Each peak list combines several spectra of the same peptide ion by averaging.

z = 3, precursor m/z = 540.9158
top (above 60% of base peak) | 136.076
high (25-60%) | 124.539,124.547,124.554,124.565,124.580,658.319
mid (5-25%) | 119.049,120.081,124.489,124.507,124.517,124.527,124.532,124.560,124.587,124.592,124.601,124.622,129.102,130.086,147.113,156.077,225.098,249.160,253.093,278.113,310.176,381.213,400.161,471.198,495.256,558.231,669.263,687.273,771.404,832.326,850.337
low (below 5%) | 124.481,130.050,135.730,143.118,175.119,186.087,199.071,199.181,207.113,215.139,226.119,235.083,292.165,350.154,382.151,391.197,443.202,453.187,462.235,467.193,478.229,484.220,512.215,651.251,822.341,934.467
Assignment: N[Deamidated]HFASEYIYNAYK, 0.99
PTMs: deamidation on N1; Molecular formula: C76H101N17O23; Share of listed intensity explained: 52%; Protein: Bifunctional aldehyde-alcohol dehydrogenase AdhE (adhE, P0A9Q7); Taxon: Escherichia coli; Order not shown by the fragments: N1-H2
Assigned peaks: F immonium = 120.081, y(1)-H2O = 129.102, y(1)-NH3 = 130.086, Y immonium = 136.076, y(1) = 147.113, NA internal = 186.087, a(2) = 225.098, b(2)-H2O = 235.083, b(2) = 253.093, YN internal = 278.113, y(2)-H2O = 292.165, y(2) = 310.176, y(3) = 381.213, b(3)-H2O = 382.151, IYN internal = 391.197, b(3) = 400.161, a(4) = 443.202, b(4)-H2O = 453.187, IYNA internal = 462.235, b(4) = 471.198, y(4)-NH3 = 478.229, y(4) = 495.256, YNAY internal = 512.215, b(5) = 558.231, y(5) = 658.319, b(6)-H2O = 669.263, b(6) = 687.273, y(6) = 771.404, a(7) = 822.341, b(7)-H2O = 832.326, b(7) = 850.337, y(7) = 934.467

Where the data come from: Taxon: Escherichia coli. Peptides were fragmented with HCD.